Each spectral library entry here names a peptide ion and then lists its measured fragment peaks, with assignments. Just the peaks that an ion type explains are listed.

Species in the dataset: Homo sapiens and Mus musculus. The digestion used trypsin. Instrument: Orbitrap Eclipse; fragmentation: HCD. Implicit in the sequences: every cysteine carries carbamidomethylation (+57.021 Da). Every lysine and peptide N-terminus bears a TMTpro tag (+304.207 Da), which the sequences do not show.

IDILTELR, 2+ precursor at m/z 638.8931
158.092 13 y1-NH3
175.119 54 y1
197.129 9 LT-H2O internal
215.139 5 LT internal
229.118 6 DI internal
231.098 6 TE internal
271.177 17 y2-NH3
288.203 78 y2
305.215 19 intact tag
342.202 5 DIL internal
344.182 4 LTE internal
390.304 11 a1
417.246 6 y3
418.299 16 b1
501.268 6 y4-NH3
518.293 8 y4
533.326 54 b2
618.415 5 a3
631.378 10 y5
646.410 41 b3
727.433 6 y6-NH3
744.462 100 y6
759.494 21 b4
842.462 6 y7-NH3
842.530 13 b5-H2O
859.488 18 y7
860.541 9 b5
971.573 5 b6-H2O
989.583 10 b6
Estimated confidence: 0.99

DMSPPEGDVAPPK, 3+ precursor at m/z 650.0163
141.102 6 AP-CO internal
169.097 3 AP internal
195.113 7 PP internal
199.108 2 PE-CO internal
227.102 5 PE internal
274.690 30 y2^2
284.124 4 PEG internal
305.214 14 intact tag
323.216 28 y3^2
324.155 8 PPE internal
381.177 3 PPEG internal
399.151 20 PEGD internal
420.241 33 b1
451.320 66 y1
496.204 45 PPEGD internal
498.218 2 PEGDV internal
523.287 5 a2
548.373 86 y2
551.282 28 b2
595.273 4 PPEGDV internal
610.319 18 a3
620.303 41 b3-H2O
627.414 3 y3-H2O
638.314 100 b3
645.425 57 y3
716.462 8 y4
717.355 5 b4-H2O
735.366 4 b4
961.461 5 b6
1018.481 4 b7
1115.498 2 b8-H2O
1133.509 25 b8
1232.577 2 b9
Estimated confidence: 0.99

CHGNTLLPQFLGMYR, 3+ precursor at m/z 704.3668
120.081 3 Imm-F
158.092 3 y1-NH3
175.119 13 y1
198.124 5 PQ-CO internal
226.118 24 PQ internal
301.656 25 b2^2
305.215 4 intact tag
318.181 3 FLG internal
321.156 6 y2-NH3
330.166 32 b3^2
338.182 4 y2
373.189 29 PQF internal
378.182 3 b4-H2O^2
387.188 54 b4^2
428.706 100 b5-H2O^2
437.250 4 a1
437.712 29 b5^2
465.245 30 b1
485.249 5 b6-H2O^2
486.271 4 LPQF internal
494.254 4 b6^2
526.244 9 y4
574.309 6 a2
602.304 14 b2
639.328 9 y5
659.325 7 b3
773.368 7 b4
786.396 18 y6
856.405 6 b5-H2O
874.416 4 b5
897.430 6 y7-NH3
914.454 11 y7
959.502 3 a6
987.500 5 b6
994.483 5 y8-NH3
1011.507 94 y8
1100.581 3 b7
1124.591 15 y9
1237.674 4 y10
Estimated confidence: 0.99

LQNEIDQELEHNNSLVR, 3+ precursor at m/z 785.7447
158.092 7 y1-NH3
175.119 40 y1
226.082 17 NE-H2O internal
244.093 27 NE internal
249.098 7 EH-H2O internal
252.109 9 HN internal
257.161 8 y2-NH3
267.109 8 EH internal
274.187 8 y2
305.215 22 intact tag
355.125 6 DQE-H2O internal
357.177 6 NEI internal
373.136 9 DQE internal
387.272 6 y3
390.304 22 a1
418.299 73 b1
420.228 17 y7^2
474.304 13 y4
546.358 76 b2
571.320 7 y5-NH3
588.347 19 y5
632.406 9 a3
660.400 59 b3
685.364 10 y6-NH3
702.389 61 y6
761.448 19 a4
772.417 7 b4-NH3
789.443 100 b4
822.423 11 y7-NH3
839.448 68 y7
902.526 20 b5
951.473 6 y8-NH3
968.490 51 y8
1017.553 38 b6
1081.574 38 y9
1145.613 8 b7
1192.604 7 y10-H2O
1210.617 21 y10
1274.653 10 b8
1321.650 18 y11-NH3
1338.675 20 y11
1436.679 8 y12-NH3
1453.702 27 y12
1566.785 6 y13
Estimated confidence: 0.99

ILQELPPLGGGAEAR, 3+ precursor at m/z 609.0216
158.092 4 y1-NH3
167.118 3 PP-CO internal
175.119 15 y1
183.149 21 LP-CO internal
195.113 4 PP internal
211.144 7 LP internal
242.150 4 LQ internal
246.156 26 y2
258.109 5 QE internal
305.215 13 intact tag
308.197 5 LPP internal
365.219 3 PPLG internal
390.304 22 a1
414.222 21 y9^2
418.299 70 b1
453.246 3 PLGGGA internal
462.749 40 y10^2
503.258 4 y5
531.383 58 b2
560.279 10 y6
600.274 3 y7-NH3
617.300 68 y7
631.447 6 a3
659.441 52 b3
713.360 3 y8-NH3
730.384 39 y8
760.489 20 a4
788.484 100 b4
809.426 4 y9-H2O
810.411 5 y9-NH3
827.437 81 y9
873.572 7 a5
901.567 19 b5
906.479 6 y10-H2O
907.463 9 y10-NH3
924.489 93 y10
Estimated confidence: 0.99